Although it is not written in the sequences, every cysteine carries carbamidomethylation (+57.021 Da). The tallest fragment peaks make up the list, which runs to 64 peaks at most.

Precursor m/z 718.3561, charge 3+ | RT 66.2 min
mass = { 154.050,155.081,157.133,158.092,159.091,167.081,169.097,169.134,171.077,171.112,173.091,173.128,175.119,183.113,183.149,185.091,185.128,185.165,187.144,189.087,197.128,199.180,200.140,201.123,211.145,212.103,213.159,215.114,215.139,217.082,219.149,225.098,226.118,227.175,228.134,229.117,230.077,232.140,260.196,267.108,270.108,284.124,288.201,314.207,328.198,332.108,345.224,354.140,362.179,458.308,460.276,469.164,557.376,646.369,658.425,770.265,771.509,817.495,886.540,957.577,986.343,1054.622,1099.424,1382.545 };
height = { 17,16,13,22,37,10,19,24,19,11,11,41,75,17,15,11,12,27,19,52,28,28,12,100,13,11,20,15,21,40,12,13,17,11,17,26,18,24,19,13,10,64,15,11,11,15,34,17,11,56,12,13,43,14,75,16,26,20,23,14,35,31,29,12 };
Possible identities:
#1 SEDWDSHELPADITVLLGR, 0.99
Modifications: none | Error: +1.3 ppm | Matched intensity: 78% | Backbone bonds with an ion: 13 of 18 | Neutral mass: 2152.046 Da | Residues the ladder does not order: S1-E2, W4-E8
Assigned peaks:
201.123 → internal TV
175.119 → y1
658.425 → y6
284.124 → internal PAD
458.308 → y4
189.087 → a2
557.376 → y5
173.128 → internal TV-CO
217.082 → b2
159.091 → immonium W
986.343 → b8
345.224 → y3
1054.622 → y10
1099.424 → b9
199.180 → internal LL-CO
197.128 → internal IT-H2O
185.165 → internal VL-CO
771.509 → y7
229.117 → internal DI
232.140 → y2
886.540 → y8
158.092 → y1-NH3
215.139 → internal IT
213.159 → internal VL
169.097 → internal PA
187.144 → internal IT-CO
354.140 → internal SHE
183.113 → internal TV-H2O
183.149 → internal LP-CO
215.114 → y2-NH3
332.108 → b3
957.577 → y9
267.108 → internal HE
211.145 → internal LP
469.164 → internal DSHE
225.098 → internal SH
1382.545 → b12
328.198 → y3-NH3
227.175 → internal LL
314.207 → internal ITV
171.112 → internal LG

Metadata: The sample was digested using trypsin. Spectra were acquired by HCD fragmentation.